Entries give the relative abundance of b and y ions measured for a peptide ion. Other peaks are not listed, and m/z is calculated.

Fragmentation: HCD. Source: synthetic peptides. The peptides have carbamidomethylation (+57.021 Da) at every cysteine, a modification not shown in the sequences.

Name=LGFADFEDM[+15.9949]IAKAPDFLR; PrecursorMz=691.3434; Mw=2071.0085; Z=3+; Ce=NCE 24
mass/charge Int. annotation
171.113 15 b2
175.119 1 y1
318.181 30 b3
324.179 2 y5++
359.698 1 y6++
389.218 12 b4
423.745 3 y7++
435.271 6 y3
459.264 2 y8++
504.245 11 b5
515.806 1 y9++
550.298 1 y4
589.324 5 y10++
646.837 10 y11++
647.351 22 y5
651.314 3 b6
677.821 2 b12++
711.358 26 y12++
713.340 5 b13++
718.388 9 y6
780.356 1 b7
784.893 44 y13++
819.379 1 b15++
842.406 100 y14++
877.925 97 y15++
895.383 1 b8
917.520 3 y8
949.456 1 b17++
951.459 31 y16++
979.969 59 y17++
1030.604 1 y9
1042.419 1 b9
1155.503 1 b10
1226.540 2 b11

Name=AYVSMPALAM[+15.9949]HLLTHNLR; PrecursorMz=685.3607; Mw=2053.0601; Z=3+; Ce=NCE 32
mass/charge Int. annotation
175.119 15 y1
235.108 58 b2
288.203 4 y2
334.176 12 b3
402.246 4 y3
421.208 8 b4
502.293 6 y8++
539.305 9 y4
575.811 4 y9++
611.330 11 y10++
640.353 13 y5
667.872 10 y11++
703.390 4 y12++
751.917 100 y13++
753.437 24 y6
817.437 11 y14++
860.953 31 y15++
866.521 10 y7
910.487 21 y16++
1003.580 14 y8
1150.615 5 y9
1221.652 4 y10

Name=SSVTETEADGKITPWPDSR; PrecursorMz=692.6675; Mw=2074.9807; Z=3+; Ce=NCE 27
mass/charge Int. annotation
175.071 12 b2
175.119 6 y1
262.151 27 y2
274.140 8 b3
375.187 12 b4
379.185 14 y6++
429.709 4 y7++
474.231 19 y4
504.230 3 b5
578.809 7 y10++
636.323 7 y11++
660.310 10 y5
660.320 10 b13++
671.841 12 y12++
736.362 17 y13++
757.363 52 y6
786.886 56 y14++
851.408 37 y15++
858.410 21 y7
901.931 100 y16++
951.466 22 y17++
971.495 13 y8
994.982 2 y18++
1105.501 3 b11
1156.611 4 y10
1218.585 5 b12
1319.633 4 b13

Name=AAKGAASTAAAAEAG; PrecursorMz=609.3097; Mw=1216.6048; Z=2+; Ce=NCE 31
mass/charge Int. annotation
143.081 31 b2
147.076 63 y2
347.156 13 y4
365.198 28 b9++
399.235 18 b5
400.717 82 b10++
436.235 100 b11++
470.272 23 b6
471.754 58 b12++
536.275 30 b13++
557.304 12 b7
658.352 22 b8
729.389 50 b9
800.426 66 b10
871.463 76 b11
942.500 59 b12
1071.543 45 b13

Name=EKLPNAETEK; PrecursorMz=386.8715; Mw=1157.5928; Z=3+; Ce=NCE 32
mass/charge Int. annotation
147.113 78 y1
189.105 3 y3++
258.145 50 b2
276.155 27 y2
371.229 30 b3
377.203 100 y3
394.693 5 y7++
468.282 2 b4
506.246 33 y4
577.283 42 y5
582.325 4 b5
691.326 10 y6
788.378 7 y7

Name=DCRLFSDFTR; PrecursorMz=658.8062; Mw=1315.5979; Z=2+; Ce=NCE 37
mass/charge Int. annotation
175.119 30 y1
276.065 11 b2
276.167 5 y2
423.235 51 y3
432.166 9 b3
538.262 2 y4
545.250 2 b4
601.293 100 y9++
625.294 17 y5
692.318 5 b5
772.362 26 y6
779.350 32 b6
885.446 31 y7
894.377 41 b7
1041.446 2 b8

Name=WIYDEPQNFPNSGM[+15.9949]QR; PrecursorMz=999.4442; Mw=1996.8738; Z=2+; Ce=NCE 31
mass/charge Int. annotation
175.119 7 y1
300.171 44 b2
303.178 6 y2
450.213 3 y3
463.234 4 b3
507.234 7 y4
578.261 9 b4
646.296 25 y11++
707.304 10 b5
708.309 10 y6
805.362 100 y7
932.415 1 b7
952.431 25 y8
1046.458 1 b8
1066.474 17 y9
1193.526 4 b9
1194.532 8 y10
1291.585 55 y11
1420.627 6 y12
1535.654 6 y13
1698.718 5 y14

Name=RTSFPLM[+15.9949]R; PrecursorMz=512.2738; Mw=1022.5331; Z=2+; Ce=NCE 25
mass/charge Int. annotation
175.119 100 y1
258.156 12 b2
295.158 10 b5++
345.188 7 b3
425.218 21 b7++
492.257 73 b4
532.291 18 y4
702.393 81 b6
766.392 17 y6
849.429 72 b7
867.439 61 y7

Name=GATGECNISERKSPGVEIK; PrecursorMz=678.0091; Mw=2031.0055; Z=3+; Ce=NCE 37
mass/charge Int. annotation
129.066 53 b2
147.113 81 y1
230.114 29 b3
260.197 87 y2
287.135 6 b4
321.695 5 y6++
389.239 19 y3
507.309 5 y9++
545.329 6 y5
571.830 5 y10++
615.346 62 y11++
642.382 55 y6
671.888 18 y12++
728.910 44 y13++
729.414 51 y7
772.860 23 b15++
808.925 79 y14++
873.446 35 y15++
901.957 100 y16++
943.457 8 b18++
952.481 37 y17++
1013.610 7 y9
1229.685 17 y11
1544.712 6 b15

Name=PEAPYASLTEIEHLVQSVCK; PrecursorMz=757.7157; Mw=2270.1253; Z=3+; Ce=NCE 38
mass/charge Int. annotation
136.075 19 Imm-Y
147.113 16 y1
227.103 100 b2
298.140 57 b3
307.143 51 y2
406.212 7 y3
493.244 20 y4
621.302 18 y5
629.293 14 b6
720.371 26 y6
821.927 7 y14++
833.455 20 y7
970.514 20 y8
1099.556 19 y9
1212.641 10 y10
1341.683 15 y11

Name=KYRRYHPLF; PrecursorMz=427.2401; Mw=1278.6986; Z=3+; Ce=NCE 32
mass/charge Int. annotation
166.086 14 y1
279.170 3 y2
302.688 1 b4++
376.223 3 y3
384.219 3 b5++
448.267 1 b3
452.749 100 b6++
501.275 15 b7++
513.282 1 y4
557.817 11 b8++
576.309 1 y8++
604.368 1 b4
767.431 1 b5
904.490 1 b6
1001.543 1 b7

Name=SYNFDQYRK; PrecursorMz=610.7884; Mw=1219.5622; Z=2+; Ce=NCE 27
mass/charge Int. annotation
147.113 6 y1
251.103 41 b2
303.214 8 y2
355.185 1 y5++
365.146 24 b3
428.719 9 y6++
466.277 12 y3
485.741 100 y7++
512.214 5 b4
537.736 2 b8++
567.272 32 y8++
594.336 42 y4
627.241 10 b5
709.363 56 y5
755.299 1 b6
856.431 59 y6
918.363 1 b7
970.474 95 y7
1074.464 7 b8
1133.537 1 y8

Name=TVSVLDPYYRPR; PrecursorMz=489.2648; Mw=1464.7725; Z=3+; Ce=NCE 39
mass/charge Int. annotation
175.119 4 y1
201.123 9 b2
272.172 6 y2
288.155 1 b3
296.172 1 y4++
377.703 3 y5++
426.230 100 y6++
428.273 1 y3
483.743 2 y7++
540.285 3 y8++
589.819 2 y9++
591.336 4 y4
633.336 10 y10++
712.388 2 b7
754.399 4 y5
851.452 14 y6
966.479 2 y7
1079.563 1 y8

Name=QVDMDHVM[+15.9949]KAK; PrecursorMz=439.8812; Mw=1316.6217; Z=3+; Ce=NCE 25
mass/charge Int. annotation
147.113 4 y1
218.150 3 y2
228.134 3 b2
296.678 1 y5++
346.245 1 y3
365.207 12 y6++
422.721 23 y7++
488.241 26 y8++
493.280 5 y4
545.755 100 y9++
550.747 4 b9++
586.265 8 b10++
592.349 5 y5
595.289 8 y10++
729.408 1 y6
844.435 2 y7